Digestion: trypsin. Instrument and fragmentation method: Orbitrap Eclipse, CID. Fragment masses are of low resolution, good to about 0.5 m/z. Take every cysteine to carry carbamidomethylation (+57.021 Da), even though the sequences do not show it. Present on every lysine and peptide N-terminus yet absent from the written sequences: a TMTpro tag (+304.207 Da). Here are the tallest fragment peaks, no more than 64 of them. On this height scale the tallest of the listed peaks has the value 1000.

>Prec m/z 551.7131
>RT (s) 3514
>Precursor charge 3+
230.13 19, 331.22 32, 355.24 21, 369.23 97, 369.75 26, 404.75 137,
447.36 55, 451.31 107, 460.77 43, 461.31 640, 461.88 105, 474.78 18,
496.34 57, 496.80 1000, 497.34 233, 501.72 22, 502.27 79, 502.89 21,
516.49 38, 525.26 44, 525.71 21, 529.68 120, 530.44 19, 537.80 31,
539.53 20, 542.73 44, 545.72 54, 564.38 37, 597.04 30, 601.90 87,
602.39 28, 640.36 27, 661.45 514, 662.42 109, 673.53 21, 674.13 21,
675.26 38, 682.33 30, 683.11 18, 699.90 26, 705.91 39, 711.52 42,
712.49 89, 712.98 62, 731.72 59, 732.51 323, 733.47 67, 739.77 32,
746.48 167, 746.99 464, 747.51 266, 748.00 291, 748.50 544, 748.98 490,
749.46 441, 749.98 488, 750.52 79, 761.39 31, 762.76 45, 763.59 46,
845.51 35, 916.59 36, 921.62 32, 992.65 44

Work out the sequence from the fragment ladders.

Precursor at m/z 551.7131 and 3+, hence neutral mass 1652.117 Da.

Beginning at water plus a proton (19.018), read the y ions from the C-terminus:
y1 451.31: +432.29 = K(+304.21)
y2 564.38: +113.07 = L/I
y3 661.45: +97.07 = P
y4 732.51: +71.06 = A
y5 845.51: +113.00 = L/I
y6 916.59: +71.08 = A
MH+ exceeds the last y ion by 736.53, corresponding to K(+304.21) with the terminal +304.21

b series, read from the N-terminus, beginning at a proton (1.007):
b ion 921.62: +920.61 = an open gap
b ion 992.65: +71.03 = A
MH+ - H2O - last b ion: 642.46 = an open gap

The matched peptide is KAIAPLK, calculated mass 1652.117 Da. The ladders do not distinguish L from I.

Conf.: 99%
Matched peaks:
496.80  b4²⁺
461.31  b3²⁺
661.45  y3
732.51  y4
404.75  b2²⁺
662.42  y3 13C
451.31  y1
369.23  b1²⁺
601.90  b6²⁺
733.47  y4 13C
992.65  b4
564.38  y2
916.59  y6
845.51  y5
921.62  b3